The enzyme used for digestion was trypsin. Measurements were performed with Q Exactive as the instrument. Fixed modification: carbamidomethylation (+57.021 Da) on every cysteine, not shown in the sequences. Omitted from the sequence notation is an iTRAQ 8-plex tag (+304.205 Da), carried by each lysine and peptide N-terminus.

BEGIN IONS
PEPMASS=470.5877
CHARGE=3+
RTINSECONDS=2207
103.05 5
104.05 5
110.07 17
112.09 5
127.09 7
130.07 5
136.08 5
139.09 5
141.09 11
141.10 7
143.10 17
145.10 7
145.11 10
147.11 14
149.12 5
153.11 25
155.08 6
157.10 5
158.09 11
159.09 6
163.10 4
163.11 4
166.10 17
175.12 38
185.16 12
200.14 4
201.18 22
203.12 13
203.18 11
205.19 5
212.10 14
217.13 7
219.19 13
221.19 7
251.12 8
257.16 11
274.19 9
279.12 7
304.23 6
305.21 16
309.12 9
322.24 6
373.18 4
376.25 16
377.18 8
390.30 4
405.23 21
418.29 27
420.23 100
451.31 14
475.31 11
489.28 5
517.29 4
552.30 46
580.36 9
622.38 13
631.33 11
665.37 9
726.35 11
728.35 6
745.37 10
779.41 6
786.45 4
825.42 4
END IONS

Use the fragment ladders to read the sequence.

The precursor at m/z 470.5877, charge 3+, has a neutral mass of 1408.741 Da.

Stepping through the y ions from the C-terminus, beginning from water plus a proton (19.018):
y1 175.12: +156.10 = R
y2 274.19: +99.07 = V
y3 405.23: +131.04 = M
y4 552.30: +147.07 = F
y5 665.37: +113.07 = L/I
y6 779.41: +114.04 = N
What remains between the final y ion and the whole peptide (MH+)? 630.34 = possibly Y + Y, after taking off the terminal +304.21

Beginning at a proton (1.007), read the b ions from the N-terminus:
b1 420.23: +419.22 = D with the terminal +304.21
b2 517.29: +97.06 = P
b3 631.33: +114.04 = N
b4 745.37: +114.04 = N

Sequence matched: DPNNLFMVR (theoretical mass 1408.744 Da). The ladders do not distinguish L from I.

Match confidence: confident
Fragment ions: immonium M at 104.05, immonium R-NH3 at 112.09, y1-NH3 at 158.09, y1 at 175.12, y3++ at 203.12, y2-NH3 at 257.16, y2 at 274.19, y3 at 405.23, b1 at 420.23, b2 at 517.29, y4 at 552.30, b3 at 631.33, y5 at 665.37, b4-NH3 at 728.35, b4 at 745.37, y6 at 779.41